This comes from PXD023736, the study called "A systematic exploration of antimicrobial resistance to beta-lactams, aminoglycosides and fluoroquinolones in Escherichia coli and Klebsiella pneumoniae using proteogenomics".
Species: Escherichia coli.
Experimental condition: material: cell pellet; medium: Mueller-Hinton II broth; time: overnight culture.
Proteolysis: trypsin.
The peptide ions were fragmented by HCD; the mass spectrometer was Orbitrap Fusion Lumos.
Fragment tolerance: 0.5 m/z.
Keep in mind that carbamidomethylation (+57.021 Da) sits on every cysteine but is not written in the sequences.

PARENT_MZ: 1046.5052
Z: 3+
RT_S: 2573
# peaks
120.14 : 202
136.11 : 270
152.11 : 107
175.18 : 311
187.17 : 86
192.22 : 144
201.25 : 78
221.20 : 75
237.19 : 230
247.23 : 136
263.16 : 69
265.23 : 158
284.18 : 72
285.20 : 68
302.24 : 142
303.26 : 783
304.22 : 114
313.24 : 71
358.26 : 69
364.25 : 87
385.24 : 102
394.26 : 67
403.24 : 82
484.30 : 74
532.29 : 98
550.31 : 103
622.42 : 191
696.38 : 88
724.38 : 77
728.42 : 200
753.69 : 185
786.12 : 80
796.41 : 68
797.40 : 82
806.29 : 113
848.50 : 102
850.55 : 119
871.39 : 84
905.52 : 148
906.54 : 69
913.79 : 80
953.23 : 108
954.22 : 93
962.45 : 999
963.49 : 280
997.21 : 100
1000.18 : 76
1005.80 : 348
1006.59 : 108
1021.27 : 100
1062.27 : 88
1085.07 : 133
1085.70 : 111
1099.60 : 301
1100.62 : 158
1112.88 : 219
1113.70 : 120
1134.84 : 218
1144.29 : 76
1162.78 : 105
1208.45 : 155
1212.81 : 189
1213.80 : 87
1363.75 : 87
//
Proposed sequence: YTFDGETVTLSPSQGVN[Deamidated]QLHGGPEGFDKR (confidence 35%) / YTFDGETVTLSPSQGVNQ[Deamidated]LHGGPEGFDKR (confidence 25%) / YTFDGETVTLSPSQGVNQLHGGPEGFDKR at M+1 (confidence 5%)
Observed mass: 3136.494 Da
Fragment assignments for the first candidate:
175.18	y1
303.26	y2
152.11	y2++
622.42	y5
848.50	y7
905.52	y8
1099.60	y10
550.31	y10++
1212.81	y11
728.42	y13++
1005.80	y19++
1162.78	y22++
871.39	y25+++
1363.75	y26++
265.23	b2
997.21	y19-H2O++
247.23	b2-H2O
394.26	b3-H2O
796.41	b7-H2O
237.19	a2
962.45	y9 or y18++
120.14	F immonium
136.11	Y immonium
906.54	y8 isotope
1100.62	y10 isotope
1213.80	y11 isotope